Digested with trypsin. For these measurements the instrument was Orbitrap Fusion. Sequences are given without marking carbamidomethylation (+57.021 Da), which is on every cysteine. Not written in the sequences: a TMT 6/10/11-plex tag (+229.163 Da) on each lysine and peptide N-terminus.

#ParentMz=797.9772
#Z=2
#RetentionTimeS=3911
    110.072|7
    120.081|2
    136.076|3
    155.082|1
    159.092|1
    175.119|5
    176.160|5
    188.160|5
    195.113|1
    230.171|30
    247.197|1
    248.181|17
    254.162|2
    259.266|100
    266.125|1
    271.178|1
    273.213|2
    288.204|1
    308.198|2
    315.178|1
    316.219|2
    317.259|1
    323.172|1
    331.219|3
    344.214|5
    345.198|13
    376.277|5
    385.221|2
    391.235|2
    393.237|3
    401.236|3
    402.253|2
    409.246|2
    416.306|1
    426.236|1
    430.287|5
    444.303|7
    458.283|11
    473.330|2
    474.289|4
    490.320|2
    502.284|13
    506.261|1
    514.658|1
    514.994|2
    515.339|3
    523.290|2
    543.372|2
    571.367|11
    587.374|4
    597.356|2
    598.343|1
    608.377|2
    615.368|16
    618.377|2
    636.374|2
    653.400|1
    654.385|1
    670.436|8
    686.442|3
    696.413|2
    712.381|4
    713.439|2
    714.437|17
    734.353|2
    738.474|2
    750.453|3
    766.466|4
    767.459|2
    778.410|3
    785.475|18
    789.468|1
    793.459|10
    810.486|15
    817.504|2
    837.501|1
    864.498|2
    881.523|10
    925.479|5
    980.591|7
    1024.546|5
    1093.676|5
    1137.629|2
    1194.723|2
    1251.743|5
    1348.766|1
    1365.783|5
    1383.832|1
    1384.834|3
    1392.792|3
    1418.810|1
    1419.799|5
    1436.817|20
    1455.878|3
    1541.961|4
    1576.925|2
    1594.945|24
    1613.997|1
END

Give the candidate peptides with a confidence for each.
NGTLVAPPLTNLR
Estimated probability: 0.99

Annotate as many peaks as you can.
175.119 = y1, 230.171 = cleaved tag, 271.178 = y2-17, 288.204 = y2, 308.198 = int PPL, 316.219 = a1, 344.214 = b1, 385.221 = y3-17, 401.236 = b2, 409.246 = int PPLT, 426.236 = int PLTN, 474.289 = a3, 502.284 = b3, 523.290 = int PPLTN, 587.374 = a4, 597.356 = b4-18, 598.343 = b4-17, 615.368 = b4, 636.374 = int PPLTNL, 686.442 = a5, 713.439 = y6, 714.437 = b5, 767.459 = b6-18, 785.475 = b6, 789.468 = precursor-17^2+, 793.459 = y7-17, 810.486 = y7, 881.523 = y8, 980.591 = y9, 1093.676 = y10, 1194.723 = y11, 1251.743 = y12, 1594.945 = precursor